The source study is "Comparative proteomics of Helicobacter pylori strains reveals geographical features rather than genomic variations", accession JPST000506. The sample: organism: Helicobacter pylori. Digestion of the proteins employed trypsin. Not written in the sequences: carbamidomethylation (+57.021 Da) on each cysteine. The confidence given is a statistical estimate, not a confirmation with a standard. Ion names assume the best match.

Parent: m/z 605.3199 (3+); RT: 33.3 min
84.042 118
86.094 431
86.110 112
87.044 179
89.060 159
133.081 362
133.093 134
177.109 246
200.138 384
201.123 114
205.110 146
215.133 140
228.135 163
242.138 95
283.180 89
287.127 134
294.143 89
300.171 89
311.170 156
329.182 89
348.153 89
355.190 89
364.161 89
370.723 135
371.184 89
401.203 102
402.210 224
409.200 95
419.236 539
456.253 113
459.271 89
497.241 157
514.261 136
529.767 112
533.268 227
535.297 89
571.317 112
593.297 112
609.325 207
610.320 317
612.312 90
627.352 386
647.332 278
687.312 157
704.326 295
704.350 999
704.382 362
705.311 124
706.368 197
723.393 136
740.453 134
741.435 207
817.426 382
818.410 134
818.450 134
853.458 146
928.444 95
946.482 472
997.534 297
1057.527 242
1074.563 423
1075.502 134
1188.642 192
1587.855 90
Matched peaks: imm(L/I) = 86.094; a(2) = 200.138; b(2) = 228.135; internal-NTL-H2O = 311.170; internal-NTL = 329.182; y(3)-NH3 = 402.210; y(3) = 419.236; b(5)-NH3 = 497.241; b(5) = 514.261; b(6)-H2O = 609.325; b(6)-NH3 = 610.320; b(6) = 627.352; y(5) = 647.332; y(6)-NH3 = 687.312; y(6) = 704.350; b(7)-NH3 = 723.393; y(7) = 817.426; y(8) = 946.482; b(9) = 997.534; y(9)-NH3 = 1057.527
Match: NLANTLIQELGNNPFR (99%)
Modified residues: none
Molecular formula: C79H128N24O25
Mass error: -5.7 ppm
Bonds covered: 8 of 15
Neutral mass: 1812.938 Da
Stretches of unproven order: N1-L2, A3-T5, I7-Q8, P14-R16